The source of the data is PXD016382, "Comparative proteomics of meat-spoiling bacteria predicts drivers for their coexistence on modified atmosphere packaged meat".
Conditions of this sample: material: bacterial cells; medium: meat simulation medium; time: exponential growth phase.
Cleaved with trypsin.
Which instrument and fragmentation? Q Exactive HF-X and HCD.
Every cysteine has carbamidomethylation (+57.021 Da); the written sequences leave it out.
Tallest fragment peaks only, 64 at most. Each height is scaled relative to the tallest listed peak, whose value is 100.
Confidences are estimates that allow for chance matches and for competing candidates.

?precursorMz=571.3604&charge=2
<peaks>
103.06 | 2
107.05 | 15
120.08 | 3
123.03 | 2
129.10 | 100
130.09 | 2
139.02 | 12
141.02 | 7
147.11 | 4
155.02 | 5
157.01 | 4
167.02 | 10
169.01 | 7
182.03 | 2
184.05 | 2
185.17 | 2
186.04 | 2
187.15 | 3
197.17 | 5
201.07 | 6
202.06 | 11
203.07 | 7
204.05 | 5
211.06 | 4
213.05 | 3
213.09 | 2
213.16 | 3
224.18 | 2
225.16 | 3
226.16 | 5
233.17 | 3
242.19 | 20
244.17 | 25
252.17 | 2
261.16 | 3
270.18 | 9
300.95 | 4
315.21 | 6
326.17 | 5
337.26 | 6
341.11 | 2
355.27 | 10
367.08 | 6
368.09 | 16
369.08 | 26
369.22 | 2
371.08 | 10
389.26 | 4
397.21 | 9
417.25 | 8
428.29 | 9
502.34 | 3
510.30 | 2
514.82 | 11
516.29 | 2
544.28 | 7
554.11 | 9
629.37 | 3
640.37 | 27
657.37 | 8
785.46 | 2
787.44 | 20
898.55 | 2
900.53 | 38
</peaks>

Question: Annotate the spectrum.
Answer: y1 at 147.11; y2 at 244.17; y3 at 315.21; y4 at 428.29; y6 at 640.37; y7 at 787.44; y8 at 900.53; y9²⁺ at 514.82; b2 at 242.19; b3 at 355.27; b4 at 502.34; b8 at 898.55; y1-H2O at 129.10; y1-NH3 at 130.09; y2-H2O at 226.16; b2-H2O at 224.18; b2-NH3 at 225.16; b3-H2O at 337.26; internal-PDL at 326.17; internal-KLF at 389.26; internal-PDLA at 397.21; Imm-F at 120.08

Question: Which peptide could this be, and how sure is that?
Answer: LKLFPDLAPK (0.99)